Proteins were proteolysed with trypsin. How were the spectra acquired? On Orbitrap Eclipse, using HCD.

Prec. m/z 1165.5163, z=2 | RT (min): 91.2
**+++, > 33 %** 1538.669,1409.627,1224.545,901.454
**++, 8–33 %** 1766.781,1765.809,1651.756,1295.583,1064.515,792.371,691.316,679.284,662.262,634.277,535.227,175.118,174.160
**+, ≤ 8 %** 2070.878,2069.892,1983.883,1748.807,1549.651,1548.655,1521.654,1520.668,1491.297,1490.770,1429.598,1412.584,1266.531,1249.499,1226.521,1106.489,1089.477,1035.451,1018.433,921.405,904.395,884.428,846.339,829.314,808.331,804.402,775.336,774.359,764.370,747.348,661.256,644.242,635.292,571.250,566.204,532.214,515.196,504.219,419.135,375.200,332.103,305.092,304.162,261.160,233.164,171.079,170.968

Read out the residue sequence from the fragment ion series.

Neutral mass 2329.018 Da (precursor m/z 1165.5163, 2+).

Reading from the C-terminal end, the y series starts at water plus a proton (19.018):
y1 175.118: +156.100 = R
y2 304.162: +129.044 = E
y3 375.200: +71.038 = A
y4 535.227: +160.027 = C(+57.02)
y? 691.316: +156.089 = perhaps R, or G + V (order unknown)
y? 804.402: +113.086 = L/I
y? 901.454: +97.052 = P
y? 1064.515: +163.061 = Y
y? 1224.545: +160.030 = C(+57.02)
y? 1295.583: +71.038 = A
y? 1409.627: +114.044 = N
y? 1538.669: +129.042 = E
y? 1651.756: +113.087 = L/I
y? 1765.809: +114.053 = N
y? 2069.892: +304.083 = a gap that this step does not resolve
Taking the last y ion from MH+ leaves 260.13 = perhaps F + L/I, or L/I + M(+15.99), or P + Y (order unknown)

b series read N-terminus first; origin at a proton (1.007):
b2 261.160: +260.153 = perhaps F + L/I (order unknown)
b? 679.284: +418.124 = a gap that this step does not resolve
b? 792.371: +113.087 = L/I
b? 921.405: +129.034 = E
b? 1035.451: +114.046 = N
b? 1106.489: +71.038 = A
b? 1266.531: +160.042 = C(+57.02)
b? 1429.598: +163.067 = Y

Together the steps give (260.153 Da)(304.083 Da)NLENAC[Carbamidomethyl]YPL(156.089 Da)C[Carbamidomethyl]AER, with each open stretch written as its mass. L = Leu or Ile.

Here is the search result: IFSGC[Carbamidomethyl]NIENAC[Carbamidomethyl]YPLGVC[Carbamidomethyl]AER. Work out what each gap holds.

260.153 Da is IF, whose residues add up to 260.152.
304.083 Da is SGC[Carbamidomethyl], whose residues add up to 304.084.
156.089 Da is GV, whose residues add up to 156.090.
The peptide's calculated mass is 2329.029 Da.

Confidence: 0.99
Assigned peaks:
175.12 y1
233.16 a2
261.16 b2
304.16 y2
305.09 int SGC[Carbamidomethyl]
332.10 int GC[Carbamidomethyl]N
375.20 y3
419.14 int SGC[Carbamidomethyl]N
535.23 y4
662.26 b6-NH3
679.28 b6
691.32 y6
764.37 a7
774.36 b7-H2O
775.34 b7-NH3
792.37 b7
804.40 y7
884.43 y8-NH3
901.45 y8
904.40 b8-NH3
921.41 b8
1018.43 b9-NH3
1035.45 b9
1064.52 y9
1089.48 b10-NH3
1106.49 b10
1224.55 y10
1249.50 b11-NH3
1266.53 b11
1295.58 y11
1409.63 y12
1429.60 b12
1520.67 y13-H2O
1521.65 y13-NH3
1538.67 y13
1651.76 y14
1765.81 y15
2069.89 y18
2070.88 y18 iso1